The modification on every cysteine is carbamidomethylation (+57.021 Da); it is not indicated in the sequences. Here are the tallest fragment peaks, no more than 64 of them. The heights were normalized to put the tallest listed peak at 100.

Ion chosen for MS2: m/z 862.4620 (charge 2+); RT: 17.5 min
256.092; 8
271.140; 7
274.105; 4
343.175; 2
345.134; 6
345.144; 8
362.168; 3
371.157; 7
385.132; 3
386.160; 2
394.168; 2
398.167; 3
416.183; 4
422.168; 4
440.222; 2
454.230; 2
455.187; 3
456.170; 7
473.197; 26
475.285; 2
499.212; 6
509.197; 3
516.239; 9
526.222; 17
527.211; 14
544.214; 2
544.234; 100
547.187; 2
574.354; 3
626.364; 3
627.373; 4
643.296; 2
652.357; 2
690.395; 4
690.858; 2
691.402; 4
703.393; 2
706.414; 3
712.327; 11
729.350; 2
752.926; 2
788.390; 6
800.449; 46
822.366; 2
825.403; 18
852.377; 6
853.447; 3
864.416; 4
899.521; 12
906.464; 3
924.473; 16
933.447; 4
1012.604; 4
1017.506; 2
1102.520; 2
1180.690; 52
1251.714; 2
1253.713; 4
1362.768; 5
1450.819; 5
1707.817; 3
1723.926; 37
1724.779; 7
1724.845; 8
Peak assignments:
* 475.29 = y4
* 574.35 = y5 +V
* 703.39 = y6 +E
* 800.45 = y7 +P
* 899.52 = y8 +V
* 1012.60 = y9 +L
* 1180.69 = y11 +PA
* 1251.71 = y12 +A
* 626.36 = y12(2+)
* 690.40 = y13(2+) +Q
* 1450.82 = y14 +A
* 274.11 = b3 +DSA
* 345.14 = b4 +A
* 473.20 = b5 +Q
* 544.23 = b6 +A
* 712.33 = b8 +PA
* 825.40 = b9 +L
* 924.47 = b10 +V
* 1362.77 = y13-NH3
* 752.93 = y15-NH3(2+)
* 256.09 = b3-H2O
* 455.19 = b5-H2O
* 456.17 = b5-NH3
* 526.22 = b6-H2O
* 527.21 = b6-NH3
* 906.46 = b10-H2O
* 516.24 = a6
* 853.45 = precursor-H2O(2+)
* 1723.93 = precursor
* 271.14 = internal AAQ
* 454.23 = internal PEVQ
Suggested sequence: DSAAQAPALVPEVQVTK - 0.99
Modifications: none; Calculated mass: 1722.9152 Da; Explained intensity: 79%; Precursor neutral mass: 1722.909 Da; Order not shown by the fragments: D1-A3, P7-A8, Q14-K17

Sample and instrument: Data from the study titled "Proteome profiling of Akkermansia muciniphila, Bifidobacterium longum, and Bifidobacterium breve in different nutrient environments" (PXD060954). The sample was prepared from Akkermansia muciniphila ATCC BAA-835. The study asks how glycans shape growth and protein expression of Akkermansia muciniphila, Bifidobacterium breve and Bifidobacterium longum in monoculture and pairwise co-culture. Cultures were grown anaerobically for 24 h in BHI base medium alone or with glucose + N-acetylglucosamine, mucin or arabinoxylan, with three biological replicates each, and analysed by label-free proteomics. Conditions of this sample: strain: ATCC BAA-835; treatment: monoculture; medium: BHI base medium; material: cell pellet; time: 24 h. Proteolytic enzyme: trypsin. MS instrument: timsTOF Pro.